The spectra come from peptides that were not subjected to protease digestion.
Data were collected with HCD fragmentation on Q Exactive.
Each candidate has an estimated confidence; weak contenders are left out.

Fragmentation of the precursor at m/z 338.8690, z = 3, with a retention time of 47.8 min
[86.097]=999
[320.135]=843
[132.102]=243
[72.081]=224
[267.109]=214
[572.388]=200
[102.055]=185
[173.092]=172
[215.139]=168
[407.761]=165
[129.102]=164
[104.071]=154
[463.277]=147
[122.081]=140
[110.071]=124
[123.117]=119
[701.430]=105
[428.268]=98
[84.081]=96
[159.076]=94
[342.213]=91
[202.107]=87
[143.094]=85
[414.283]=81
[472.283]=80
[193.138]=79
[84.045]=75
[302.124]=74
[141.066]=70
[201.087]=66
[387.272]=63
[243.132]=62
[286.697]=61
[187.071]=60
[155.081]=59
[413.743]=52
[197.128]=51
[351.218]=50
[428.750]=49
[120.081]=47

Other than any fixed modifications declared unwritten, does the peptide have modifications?
Nope.

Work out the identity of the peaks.
- imm(V), 72.081
- imm(E-H2O), 84.045
- imm(K-NH3), 84.081
- imm(L/I), 86.097
- imm(E), 102.055
- int(EG-CO), 159.076
- a2, 173.092
- int(EG), 187.071
- b2, 201.087
- int(EL-CO), 215.139
- int(EL), 243.132
- y5^2, 286.697
- y6-H2O^2, 342.213
- y6^2, 351.218
- y3, 387.272
- y7^2, 407.761
- y8-H2O^2, 463.277
- y8^2, 472.283
- y5, 572.388
- y6, 701.430

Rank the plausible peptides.
AELEGKLRV - 0.99

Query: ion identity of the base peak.
For m/z 86.097, the assignment is imm(L/I): the immonium ion of leucine or isoleucine.

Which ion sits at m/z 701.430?
The ion at m/z 701.430 is y6, corresponding to the last 6 residues (EGKLRV), charge 1+.